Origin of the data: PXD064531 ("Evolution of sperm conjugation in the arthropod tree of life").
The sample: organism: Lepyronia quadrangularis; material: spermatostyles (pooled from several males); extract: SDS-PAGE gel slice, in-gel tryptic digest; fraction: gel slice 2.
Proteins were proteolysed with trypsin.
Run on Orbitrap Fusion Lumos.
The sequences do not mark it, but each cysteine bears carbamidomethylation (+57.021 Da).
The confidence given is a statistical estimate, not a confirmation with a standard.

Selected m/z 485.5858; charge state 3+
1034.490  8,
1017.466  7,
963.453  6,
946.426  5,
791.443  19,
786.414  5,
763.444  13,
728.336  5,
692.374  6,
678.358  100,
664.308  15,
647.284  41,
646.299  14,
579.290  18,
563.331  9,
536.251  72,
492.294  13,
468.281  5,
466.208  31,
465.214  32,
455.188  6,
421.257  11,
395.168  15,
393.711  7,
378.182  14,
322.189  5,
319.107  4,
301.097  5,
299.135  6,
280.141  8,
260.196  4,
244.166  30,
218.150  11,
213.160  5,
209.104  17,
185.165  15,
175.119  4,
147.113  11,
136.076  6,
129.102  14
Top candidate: VIAHAADLQASCAK, probability 0.99
Elemental formula: C61H103N19O20S
Monoisotopic mass: 1453.7347 Da
Mass error: +0.6 ppm
Intensity explained: 79%
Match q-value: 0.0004
Order taken from the database: V1-I2, A3-H4
Assigned peaks: 129.102 [y(1)-H2O], 147.113 [y(1)], 185.165 [a(2)], 209.104 [int(AH)], 213.160 [b(2)], 218.150 [y(2)], 280.141 [int(AHA)], 301.097 [int(ASC-H2O)], 319.107 [int(ASC)], 322.189 [int(IAH)], 378.182 [y(3)], 395.168 [int(HAAD)], 421.257 [b(4)], 465.214 [y(4)], 492.294 [b(5)], 536.251 [y(5)], 563.331 [b(6)], 646.299 [y(6)-H2O], 647.284 [y(6)-NH3], 664.308 [y(6)], 678.358 [b(7)], 763.444 [a(8)], 791.443 [b(8)], 946.426 [y(9)-NH3], 963.453 [y(9)], 1017.466 [y(10)-NH3], 1034.490 [y(10)]